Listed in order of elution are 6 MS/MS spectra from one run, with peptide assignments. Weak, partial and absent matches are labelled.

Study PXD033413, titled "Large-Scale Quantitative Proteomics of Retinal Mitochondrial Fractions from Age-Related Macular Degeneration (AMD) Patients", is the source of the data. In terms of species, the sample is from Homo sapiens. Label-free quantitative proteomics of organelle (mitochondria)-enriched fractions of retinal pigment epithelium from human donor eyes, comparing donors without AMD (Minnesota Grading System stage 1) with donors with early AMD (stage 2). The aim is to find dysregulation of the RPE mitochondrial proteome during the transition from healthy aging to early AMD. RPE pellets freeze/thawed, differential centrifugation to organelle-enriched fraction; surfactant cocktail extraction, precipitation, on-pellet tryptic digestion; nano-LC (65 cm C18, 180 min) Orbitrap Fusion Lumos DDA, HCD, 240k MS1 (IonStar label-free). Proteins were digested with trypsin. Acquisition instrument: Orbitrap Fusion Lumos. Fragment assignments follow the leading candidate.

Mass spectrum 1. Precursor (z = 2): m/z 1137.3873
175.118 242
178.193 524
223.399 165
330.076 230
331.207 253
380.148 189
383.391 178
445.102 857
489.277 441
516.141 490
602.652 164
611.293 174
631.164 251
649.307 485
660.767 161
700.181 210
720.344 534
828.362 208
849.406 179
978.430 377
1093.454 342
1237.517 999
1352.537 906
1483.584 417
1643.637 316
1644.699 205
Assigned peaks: 175.118 y1 +R | 331.207 y3 +GV | 489.277 y5 +GT | 649.307 y6 +C[Carbamidomethyl] | 720.344 y7 +A | 978.430 y9 +EE | 1093.454 y10 +D | 1237.517 y12 +GS | 1352.537 y13 +D | 1483.584 y14 +M | 330.076 b3 +C[Pyro-carbamidomethyl]DA | 445.102 b4 +D | 516.141 b5 +A | 631.164 b6 +D
Candidate: C[Pyro-carbamidomethyl]DADADC[Carbamidomethyl]MDGSDEEAC[Carbamidomethyl]GTGVR
Reliability: 70%

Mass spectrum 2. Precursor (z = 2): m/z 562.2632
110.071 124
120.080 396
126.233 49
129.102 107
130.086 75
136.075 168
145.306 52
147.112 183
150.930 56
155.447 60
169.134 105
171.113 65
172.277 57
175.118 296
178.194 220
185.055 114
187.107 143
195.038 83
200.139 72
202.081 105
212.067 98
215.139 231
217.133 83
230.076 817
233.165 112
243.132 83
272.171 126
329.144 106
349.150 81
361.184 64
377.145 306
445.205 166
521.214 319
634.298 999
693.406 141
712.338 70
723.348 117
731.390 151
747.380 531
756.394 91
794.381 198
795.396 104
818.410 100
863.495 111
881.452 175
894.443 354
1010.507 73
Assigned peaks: 175.118 y1 +R | 361.184 y3 +AD | 521.214 y4 +C[Carbamidomethyl] | 634.298 y5 +I | 747.380 y6 +I | 894.443 y7 +F | 230.076 b2 +DN | 377.145 b3 +F | 212.067 b2-H2O | 202.081 a2 | 349.150 a3 | 120.080 Imm-F
Candidate: DNFIIC[Carbamidomethyl]ADR
Reliability: 99%

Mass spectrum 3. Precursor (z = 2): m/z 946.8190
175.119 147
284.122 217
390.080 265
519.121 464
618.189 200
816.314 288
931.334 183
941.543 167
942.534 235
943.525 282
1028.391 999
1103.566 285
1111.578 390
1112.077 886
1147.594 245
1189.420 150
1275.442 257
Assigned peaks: 175.119 y1 +R | 816.314 y6 | 931.334 y7 +D | 1028.391 y8 +P | 1275.442 y10 +SC[Carbamidomethyl] | 390.080 b3 +C[Pyro-carbamidomethyl]DM | 519.121 b4 +E | 618.189 b5 +V
Candidate: C[Pyro-carbamidomethyl]DMEVSC[Carbamidomethyl]PDGYTC[Carbamidomethyl]C[Carbamidomethyl]R
Reliability: 70%

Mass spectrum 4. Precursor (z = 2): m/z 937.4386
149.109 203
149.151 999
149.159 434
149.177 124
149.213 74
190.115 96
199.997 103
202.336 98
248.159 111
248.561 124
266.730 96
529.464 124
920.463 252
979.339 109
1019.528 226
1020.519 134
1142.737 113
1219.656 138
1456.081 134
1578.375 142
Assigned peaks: 248.159 y2 +TK | 920.463 y8 | 1019.528 y9 +V | 1219.656 y11 +TV
Candidate: ASM[Oxidation]DFSTVVSEEDLVTK
Reliability: 90%

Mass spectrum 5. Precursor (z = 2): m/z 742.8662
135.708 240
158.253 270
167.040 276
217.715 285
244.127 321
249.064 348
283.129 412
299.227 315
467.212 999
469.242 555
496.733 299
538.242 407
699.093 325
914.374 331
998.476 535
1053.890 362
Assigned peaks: 283.129 y2 +TY | 467.212 y4 +PS | 538.242 y5 +A | 998.476 y9 | 244.127 b3 +AAT | 469.242 b6-H2O
Candidate: AATSGVPSIYAPSTY
Reliability: 90%

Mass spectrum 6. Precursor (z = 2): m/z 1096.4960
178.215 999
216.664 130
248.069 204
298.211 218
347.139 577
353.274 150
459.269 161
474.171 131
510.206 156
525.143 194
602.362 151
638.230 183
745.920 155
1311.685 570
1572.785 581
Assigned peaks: -
Candidate: no reliable match